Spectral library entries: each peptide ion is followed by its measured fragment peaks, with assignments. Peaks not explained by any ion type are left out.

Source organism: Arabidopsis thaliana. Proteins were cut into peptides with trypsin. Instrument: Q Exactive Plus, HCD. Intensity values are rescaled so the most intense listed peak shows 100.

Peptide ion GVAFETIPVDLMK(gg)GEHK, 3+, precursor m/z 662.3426
110.071	10	imm. H
120.081	45	imm. F
129.102	100	a(2)
147.112	11	y(1)
157.097	53	b(2)
187.143	30	int(TI-CO)
191.117	26	int(AF-CO)
213.086	8	int(ET-H2O)
215.138	10	int(TI)
219.112	15	int(AF)
228.133	35	b(3)
231.096	7	int(ET)
249.122	7	int(FE-CO)
277.118	11	int(FE)
312.153	9	int(PVD)
360.153	11	int(FET-H2O)
378.164	12	int(FET)
449.200	8	int(AFET)
634.324	86	y(10)^2
690.865	11	y(11)^2
712.373	6	y(5)
741.390	8	y(12)^2
805.912	8	y(13)^2
843.404	7	y(6)
1071.521	12	y(8)
1267.641	49	y(10)
Confidence in the match: 0.99

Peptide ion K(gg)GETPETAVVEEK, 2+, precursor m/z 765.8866
129.102	13	y(1)-H2O
130.086	6	y(1)-NH3
147.112	13	y(1)
258.144	9	y(2)-H2O
276.155	22	y(2)
300.165	23	b(2)
387.186	10	y(3)-H2O
405.197	20	y(3)
411.197	6	b(3)-H2O
429.208	36	b(3)
504.267	22	y(4)
512.245	16	b(4)-H2O
514.253	6	b(9)^2
530.256	48	b(4)
603.337	8	y(5)
756.878	36	prec-H2O^2
775.415	8	y(7)
928.430	5	b(8)
1001.513	100	y(9)
1027.500	15	b(9)
1102.552	27	y(10)
1126.578	8	b(10)
1231.601	23	y(11)
1255.613	5	b(11)
1288.629	22	y(12)
Confidence in the match: 0.99

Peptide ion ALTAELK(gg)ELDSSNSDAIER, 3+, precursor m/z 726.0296
145.097	14	int(TA-CO)
157.133	100	a(2)
173.092	19	int(TA)
175.119	24	y(1)
185.128	56	b(2)
187.143	9	int(LT-CO)
201.087	9	int(AE)
215.138	19	int(LT)
268.165	16	b(3)-H2O
286.175	19	b(3)
302.134	16	int(TAE)
304.161	15	y(2)
339.201	14	b(4)-H2O
417.244	8	y(3)
468.244	9	b(5)-H2O
485.270	20	int(ELK(gg))
486.260	11	b(5)
488.281	24	y(4)
603.309	16	y(5)
690.339	27	y(6)
789.369	22	y(13)^2
804.383	30	y(7)
845.913	12	y(14)^2
891.416	29	y(8)
901.925	8	y(15)-NH3^2
978.445	38	y(9)
987.967	10	y(17)-NH3^2
996.483	13	y(17)^2
1093.470	41	y(10)
1206.550	26	y(11)
1335.601	21	y(12)
Confidence in the match: 0.99